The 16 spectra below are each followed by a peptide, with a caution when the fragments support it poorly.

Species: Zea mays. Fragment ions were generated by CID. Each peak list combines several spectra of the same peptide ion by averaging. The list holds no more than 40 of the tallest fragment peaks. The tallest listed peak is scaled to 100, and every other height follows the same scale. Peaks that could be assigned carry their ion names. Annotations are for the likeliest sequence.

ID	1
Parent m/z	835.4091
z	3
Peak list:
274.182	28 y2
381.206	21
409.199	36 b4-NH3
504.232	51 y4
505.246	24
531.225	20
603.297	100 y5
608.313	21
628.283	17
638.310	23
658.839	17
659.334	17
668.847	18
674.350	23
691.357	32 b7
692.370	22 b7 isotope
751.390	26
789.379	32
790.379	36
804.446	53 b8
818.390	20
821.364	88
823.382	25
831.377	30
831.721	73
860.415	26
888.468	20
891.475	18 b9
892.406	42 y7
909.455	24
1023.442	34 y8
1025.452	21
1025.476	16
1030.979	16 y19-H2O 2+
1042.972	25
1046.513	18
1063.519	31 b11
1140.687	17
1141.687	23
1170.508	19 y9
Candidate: QPLSPPALSGDLGTFMSW(ox)VDDVR
Confidence in the match: 60%
Competing matches: QPLSPPALSGDLGTFM(ox)SWVDDVR [30%]
Localization is not certain.

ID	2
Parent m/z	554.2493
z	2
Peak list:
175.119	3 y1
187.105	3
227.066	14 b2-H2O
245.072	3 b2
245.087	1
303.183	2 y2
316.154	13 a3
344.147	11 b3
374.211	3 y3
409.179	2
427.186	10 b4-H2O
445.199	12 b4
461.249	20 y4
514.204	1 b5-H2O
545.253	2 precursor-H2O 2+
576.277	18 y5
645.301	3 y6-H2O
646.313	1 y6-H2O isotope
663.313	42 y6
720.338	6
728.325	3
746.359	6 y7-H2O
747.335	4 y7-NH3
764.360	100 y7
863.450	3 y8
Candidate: (ac)-SDVTSDSAQR
Confidence in the match: 99%
Competing matches: none found
Formula: C42H70N14O21

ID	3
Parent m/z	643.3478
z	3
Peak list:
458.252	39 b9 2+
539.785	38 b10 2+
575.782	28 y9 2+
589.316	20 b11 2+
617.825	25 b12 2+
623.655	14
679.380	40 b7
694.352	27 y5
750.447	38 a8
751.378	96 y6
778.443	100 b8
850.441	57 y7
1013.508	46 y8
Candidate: RPVTGPAVHYVGPFQFR
Confidence in the match: 90%
Competing matches: none found
Formula: C91H134N26O21

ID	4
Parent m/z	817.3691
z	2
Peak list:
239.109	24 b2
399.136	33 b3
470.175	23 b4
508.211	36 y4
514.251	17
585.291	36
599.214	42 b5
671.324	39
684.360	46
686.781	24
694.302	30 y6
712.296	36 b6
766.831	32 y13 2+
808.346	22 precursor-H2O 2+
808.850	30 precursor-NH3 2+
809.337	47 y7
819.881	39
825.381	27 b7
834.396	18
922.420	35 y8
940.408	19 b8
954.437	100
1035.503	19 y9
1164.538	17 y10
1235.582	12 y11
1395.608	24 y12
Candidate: THC(cam)AEIIDSVSNC(cam)K
Confidence in the match: 99%
Competing matches: none found
Formula: C65H108N20O25S2

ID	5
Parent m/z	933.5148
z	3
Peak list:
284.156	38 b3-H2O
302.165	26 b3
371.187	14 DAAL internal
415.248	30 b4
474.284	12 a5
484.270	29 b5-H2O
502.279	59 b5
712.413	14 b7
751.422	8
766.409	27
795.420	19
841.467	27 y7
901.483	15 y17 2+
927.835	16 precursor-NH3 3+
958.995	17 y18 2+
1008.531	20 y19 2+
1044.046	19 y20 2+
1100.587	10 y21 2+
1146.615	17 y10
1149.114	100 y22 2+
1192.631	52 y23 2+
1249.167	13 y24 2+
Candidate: STLLSPLAVDAALSVVDPAHPDLLDLR
Confidence in the match: 90%
Competing matches: none found
Formula: C125H208N32O40

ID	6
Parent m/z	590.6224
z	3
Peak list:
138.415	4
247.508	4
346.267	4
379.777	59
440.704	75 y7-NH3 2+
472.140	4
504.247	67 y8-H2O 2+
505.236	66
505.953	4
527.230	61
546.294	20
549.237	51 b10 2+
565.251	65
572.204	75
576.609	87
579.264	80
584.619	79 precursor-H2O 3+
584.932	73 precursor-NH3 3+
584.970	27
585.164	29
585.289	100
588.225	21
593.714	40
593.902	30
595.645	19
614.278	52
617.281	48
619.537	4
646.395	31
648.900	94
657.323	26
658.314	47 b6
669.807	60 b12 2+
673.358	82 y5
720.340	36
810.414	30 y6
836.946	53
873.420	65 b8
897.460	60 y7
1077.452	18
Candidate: RPTESSSQSHQLQER
Confidence in the match: 90%
Competing matches: none found
Formula: C70H116N26O28

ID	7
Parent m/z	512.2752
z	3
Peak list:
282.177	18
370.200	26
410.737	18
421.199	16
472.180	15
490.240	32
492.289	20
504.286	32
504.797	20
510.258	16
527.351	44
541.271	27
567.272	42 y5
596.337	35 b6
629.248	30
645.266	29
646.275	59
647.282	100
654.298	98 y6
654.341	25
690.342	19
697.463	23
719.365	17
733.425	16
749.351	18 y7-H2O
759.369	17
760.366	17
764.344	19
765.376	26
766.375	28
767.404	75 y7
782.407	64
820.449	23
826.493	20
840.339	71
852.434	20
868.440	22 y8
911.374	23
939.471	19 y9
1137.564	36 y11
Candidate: TAPKPTATLSFDGTK
Confidence in the match: 90%
Competing matches: none found
Formula: C68H111N17O23

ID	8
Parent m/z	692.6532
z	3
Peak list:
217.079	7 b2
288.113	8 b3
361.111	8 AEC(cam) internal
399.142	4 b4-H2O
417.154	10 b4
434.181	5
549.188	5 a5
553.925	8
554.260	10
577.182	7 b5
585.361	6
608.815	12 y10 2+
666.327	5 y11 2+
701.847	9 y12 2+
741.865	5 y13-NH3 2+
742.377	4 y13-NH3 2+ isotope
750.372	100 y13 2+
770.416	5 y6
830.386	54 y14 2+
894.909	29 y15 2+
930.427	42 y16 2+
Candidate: SEAEC(cam)PADAFLDRPLNDR
Confidence in the match: 90%
Competing matches: none found
Formula: C86H134N26O32S

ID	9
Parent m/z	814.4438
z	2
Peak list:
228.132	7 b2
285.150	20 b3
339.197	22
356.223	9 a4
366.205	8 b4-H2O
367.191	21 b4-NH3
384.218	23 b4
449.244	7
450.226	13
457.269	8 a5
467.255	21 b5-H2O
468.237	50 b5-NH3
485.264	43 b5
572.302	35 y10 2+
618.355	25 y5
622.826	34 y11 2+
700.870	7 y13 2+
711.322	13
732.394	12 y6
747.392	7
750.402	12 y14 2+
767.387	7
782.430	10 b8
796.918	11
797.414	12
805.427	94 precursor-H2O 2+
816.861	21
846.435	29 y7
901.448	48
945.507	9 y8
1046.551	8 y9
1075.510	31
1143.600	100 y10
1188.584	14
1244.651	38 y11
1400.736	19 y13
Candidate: QVGVTPTVNNPNLFK
Confidence in the match: 99%
Competing matches: none found
Formula: C73H118N20O22

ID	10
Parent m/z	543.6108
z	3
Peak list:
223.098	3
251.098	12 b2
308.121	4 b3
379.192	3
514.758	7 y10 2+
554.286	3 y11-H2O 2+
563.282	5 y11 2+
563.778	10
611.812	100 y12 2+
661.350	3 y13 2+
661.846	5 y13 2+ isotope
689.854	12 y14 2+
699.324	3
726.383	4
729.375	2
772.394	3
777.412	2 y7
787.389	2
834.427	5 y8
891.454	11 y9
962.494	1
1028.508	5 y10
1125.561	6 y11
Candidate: SYGVPPHGGFGVGLER
Confidence in the match: 99%
Competing matches: none found
Formula: C74H109N21O21

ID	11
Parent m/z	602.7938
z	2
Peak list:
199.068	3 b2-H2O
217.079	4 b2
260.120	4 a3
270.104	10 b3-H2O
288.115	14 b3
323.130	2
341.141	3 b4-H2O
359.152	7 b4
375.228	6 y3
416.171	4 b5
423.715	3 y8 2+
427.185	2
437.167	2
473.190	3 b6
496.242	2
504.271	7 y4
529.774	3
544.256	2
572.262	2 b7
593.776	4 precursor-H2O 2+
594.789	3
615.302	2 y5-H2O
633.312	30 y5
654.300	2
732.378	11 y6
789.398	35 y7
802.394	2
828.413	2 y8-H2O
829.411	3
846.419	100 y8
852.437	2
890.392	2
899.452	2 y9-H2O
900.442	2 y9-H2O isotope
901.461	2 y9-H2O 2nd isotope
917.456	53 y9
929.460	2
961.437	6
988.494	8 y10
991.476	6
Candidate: (ac)-SSAAGGVEETVR
Confidence in the match: 99%
Competing matches: none found
Formula: C48H81N15O21

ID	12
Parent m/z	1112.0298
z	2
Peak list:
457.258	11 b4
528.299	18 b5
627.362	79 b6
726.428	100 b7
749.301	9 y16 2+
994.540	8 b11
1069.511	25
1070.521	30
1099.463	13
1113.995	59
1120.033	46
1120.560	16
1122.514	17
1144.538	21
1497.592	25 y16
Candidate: TELLAVVPGGGPPDTDDQGGDGR
Confidence in the match: 60%
Competing matches: none found

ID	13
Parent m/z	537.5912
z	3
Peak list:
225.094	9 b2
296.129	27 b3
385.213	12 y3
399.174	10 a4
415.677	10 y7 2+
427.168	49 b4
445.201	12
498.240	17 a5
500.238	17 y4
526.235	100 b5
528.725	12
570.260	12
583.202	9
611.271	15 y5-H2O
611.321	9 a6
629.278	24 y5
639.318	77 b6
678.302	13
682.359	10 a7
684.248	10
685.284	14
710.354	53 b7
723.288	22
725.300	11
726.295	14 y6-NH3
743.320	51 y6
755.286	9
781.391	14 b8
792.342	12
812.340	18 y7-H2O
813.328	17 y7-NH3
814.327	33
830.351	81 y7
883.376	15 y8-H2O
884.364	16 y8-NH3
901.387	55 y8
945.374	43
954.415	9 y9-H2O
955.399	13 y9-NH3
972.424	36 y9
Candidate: SHAMVLAASNEDHTK
Confidence in the match: 99%
Competing matches: none found
Formula: C66H107N21O24S

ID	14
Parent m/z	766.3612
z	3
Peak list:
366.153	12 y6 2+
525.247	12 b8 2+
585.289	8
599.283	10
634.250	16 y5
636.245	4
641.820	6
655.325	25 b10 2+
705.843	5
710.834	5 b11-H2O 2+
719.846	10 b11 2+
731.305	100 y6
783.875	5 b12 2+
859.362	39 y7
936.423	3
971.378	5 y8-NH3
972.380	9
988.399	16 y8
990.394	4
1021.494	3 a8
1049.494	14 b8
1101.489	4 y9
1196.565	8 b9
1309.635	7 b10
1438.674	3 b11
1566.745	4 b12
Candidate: RLC(cam)FTLEEFLEQPPC(cam)DSR
Confidence in the match: 90%
Competing matches: none found
Formula: C99H153N27O32S2

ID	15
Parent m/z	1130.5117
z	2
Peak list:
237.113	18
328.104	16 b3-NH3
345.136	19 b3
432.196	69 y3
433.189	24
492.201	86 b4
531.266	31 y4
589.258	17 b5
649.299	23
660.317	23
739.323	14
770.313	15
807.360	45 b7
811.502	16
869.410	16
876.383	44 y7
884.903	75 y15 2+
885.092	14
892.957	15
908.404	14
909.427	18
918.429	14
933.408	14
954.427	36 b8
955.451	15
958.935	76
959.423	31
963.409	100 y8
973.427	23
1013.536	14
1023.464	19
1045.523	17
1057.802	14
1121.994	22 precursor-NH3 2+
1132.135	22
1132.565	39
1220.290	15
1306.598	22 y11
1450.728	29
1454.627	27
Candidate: TNEFPAFFTEISGC(cam)QVPC(cam)R
Confidence in the match: 99%
Competing matches: none found
Formula: C99H146N26O31S2

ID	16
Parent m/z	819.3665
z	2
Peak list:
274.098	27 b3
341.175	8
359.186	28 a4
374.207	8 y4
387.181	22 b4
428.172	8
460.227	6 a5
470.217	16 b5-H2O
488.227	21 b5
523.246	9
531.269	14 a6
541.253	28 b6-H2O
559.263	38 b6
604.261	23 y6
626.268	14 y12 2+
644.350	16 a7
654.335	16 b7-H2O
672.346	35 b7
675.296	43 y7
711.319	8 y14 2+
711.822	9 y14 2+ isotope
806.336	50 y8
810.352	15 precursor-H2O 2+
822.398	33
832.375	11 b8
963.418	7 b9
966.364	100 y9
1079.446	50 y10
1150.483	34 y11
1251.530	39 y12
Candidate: TDGITALC(cam)MADDAAGR
Confidence in the match: 99%
Competing matches: none found
Formula: C64H108N20O26S2